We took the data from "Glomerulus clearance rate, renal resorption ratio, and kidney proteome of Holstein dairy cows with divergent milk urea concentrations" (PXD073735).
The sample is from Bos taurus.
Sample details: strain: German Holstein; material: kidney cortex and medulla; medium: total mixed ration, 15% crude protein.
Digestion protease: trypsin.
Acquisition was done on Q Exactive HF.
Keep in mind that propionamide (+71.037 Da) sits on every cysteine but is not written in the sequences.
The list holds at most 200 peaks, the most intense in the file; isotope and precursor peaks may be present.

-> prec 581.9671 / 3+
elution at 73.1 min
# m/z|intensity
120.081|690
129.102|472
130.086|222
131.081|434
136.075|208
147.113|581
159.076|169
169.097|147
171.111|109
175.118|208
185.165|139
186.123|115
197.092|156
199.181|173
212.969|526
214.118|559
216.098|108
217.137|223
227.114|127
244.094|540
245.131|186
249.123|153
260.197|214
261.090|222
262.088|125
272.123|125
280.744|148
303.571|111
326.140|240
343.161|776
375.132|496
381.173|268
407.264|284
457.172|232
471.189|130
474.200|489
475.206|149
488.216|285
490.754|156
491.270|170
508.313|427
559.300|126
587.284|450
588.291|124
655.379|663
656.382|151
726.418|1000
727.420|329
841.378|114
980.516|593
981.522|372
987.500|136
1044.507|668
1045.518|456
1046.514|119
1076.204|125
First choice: VNEMIIGGGM[Oxidation]AFTFLK (very strong)
PTMs: oxidation on M10; Elemental formula: C79H126N18O22S2; Calculated mass: 1742.8736 Da; Precursor mass error: +3.4 ppm; Explained intensity: 76%; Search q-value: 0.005; From protein: Phosphoglycerate kinase 1 (PGK1, Q3T0P6); Residues: 231-246; Precursor neutral mass: 1742.879 Da; Stretches of unproven order: V1-N2, G8-M10
Assignments: 147.113 y1, 260.197 y2, 407.264 y3, 508.313 y4, 655.379 y5, 726.418 y6, 987.500 y9, 1044.507 y10, 214.118 b2, 343.161 b3, 474.200 b4, 587.284 b5, 129.102 y1-H2O, 130.086 y1-NH3, 980.516 y10-CH4SO, 197.092 b2-NH3, 457.172 b4-NH3, 186.123 a2, 171.111 int. IG, 216.098 int. NE-CO, 217.137 int. MI-CO, 244.094 int. NE, 245.131 int. MI, 249.123 int. FT, 261.090 int. EM, 375.132 int. NEM, 488.216 int. NEMI, 120.081 imm. F, 475.206 b4 13C, 588.291 b5 13C, 656.382 y5 13C, 727.420 y6 13C, 981.522 y10-CH4SO 13C, 1045.518 y10 13C, 1046.514 y10 13C2